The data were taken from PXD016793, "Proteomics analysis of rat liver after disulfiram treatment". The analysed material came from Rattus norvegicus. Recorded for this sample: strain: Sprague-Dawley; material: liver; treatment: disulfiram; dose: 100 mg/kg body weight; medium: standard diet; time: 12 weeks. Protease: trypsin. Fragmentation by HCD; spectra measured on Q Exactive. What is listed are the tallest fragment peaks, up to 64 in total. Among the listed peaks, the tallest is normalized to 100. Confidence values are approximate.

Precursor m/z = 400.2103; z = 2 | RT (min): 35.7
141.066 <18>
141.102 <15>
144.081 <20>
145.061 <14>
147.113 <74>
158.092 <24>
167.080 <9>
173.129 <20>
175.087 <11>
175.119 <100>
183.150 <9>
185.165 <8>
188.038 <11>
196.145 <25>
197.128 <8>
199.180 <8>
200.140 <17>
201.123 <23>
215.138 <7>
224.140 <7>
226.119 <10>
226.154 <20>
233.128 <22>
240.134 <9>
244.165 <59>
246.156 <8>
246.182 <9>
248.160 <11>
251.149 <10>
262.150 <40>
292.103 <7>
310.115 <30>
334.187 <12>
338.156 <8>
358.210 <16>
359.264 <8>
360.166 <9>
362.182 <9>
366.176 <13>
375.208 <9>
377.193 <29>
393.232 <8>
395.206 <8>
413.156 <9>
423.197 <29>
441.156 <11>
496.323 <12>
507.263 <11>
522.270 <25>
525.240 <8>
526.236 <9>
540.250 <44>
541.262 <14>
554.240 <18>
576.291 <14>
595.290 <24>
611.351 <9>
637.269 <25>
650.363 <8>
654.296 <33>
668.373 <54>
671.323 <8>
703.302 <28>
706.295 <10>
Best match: MGDHLVK, 99%
Elemental formula: C34H58N10O10S | Theoretical neutral mass: 798.4058 Da | Error: +0.3 ppm | Intensity explained: 17% | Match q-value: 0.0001 | Observed mass: 798.406 Da | Order taken from the database: none
Annotation:
y1: 147.113
y2: 246.182
y3: 359.264
y4: 496.323
y5: 611.351
y6: 668.373
b4: 441.156
b5: 554.240
y6-H2O: 650.363